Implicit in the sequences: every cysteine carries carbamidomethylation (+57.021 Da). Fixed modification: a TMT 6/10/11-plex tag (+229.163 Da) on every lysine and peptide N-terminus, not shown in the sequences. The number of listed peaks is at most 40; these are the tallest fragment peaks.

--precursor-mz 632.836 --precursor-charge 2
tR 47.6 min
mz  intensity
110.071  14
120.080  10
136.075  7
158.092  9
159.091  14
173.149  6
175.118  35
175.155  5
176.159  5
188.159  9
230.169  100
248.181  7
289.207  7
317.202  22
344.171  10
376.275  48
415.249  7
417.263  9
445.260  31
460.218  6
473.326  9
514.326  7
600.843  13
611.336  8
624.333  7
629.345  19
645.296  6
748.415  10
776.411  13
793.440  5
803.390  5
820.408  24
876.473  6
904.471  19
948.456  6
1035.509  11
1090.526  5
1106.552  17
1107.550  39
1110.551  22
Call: SQPSFQWR
Estimated probability: 0.99
PTMs: only the fixed ones | Calculated mass: 1263.6563 Da | Explained intensity: 58% | Cleavages seen: 6 of 7 | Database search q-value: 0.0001 | Taxon: Mus musculus | Observed mass: 1263.657 Da | Order not fixed by the main ion series: P3-S4
Fragment matches: imm. F at 120.080, y1-NH3 at 158.092, imm. W at 159.091, y1 at 175.118, cleaved tag at 230.169, a1 at 289.207, b1 at 317.202, y2-NH3 at 344.171, a2 at 417.263, b2 at 445.260, internal-QPSF at 460.218, b4-H2O at 611.336, b4 at 629.345, a5 at 748.415, b5 at 776.411, y6 at 820.408, a6 at 876.473, b6 at 904.471

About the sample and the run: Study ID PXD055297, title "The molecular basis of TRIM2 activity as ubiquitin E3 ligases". The study covers Homo sapiens and Mus musculus. The sample: method: TMT isobaric labelling, high pH reversed-phase fractionation, nanoLC-MS/MS DDA; fraction: fraction 11. Proteolysis: trypsin. Which fragmentation method? HCD.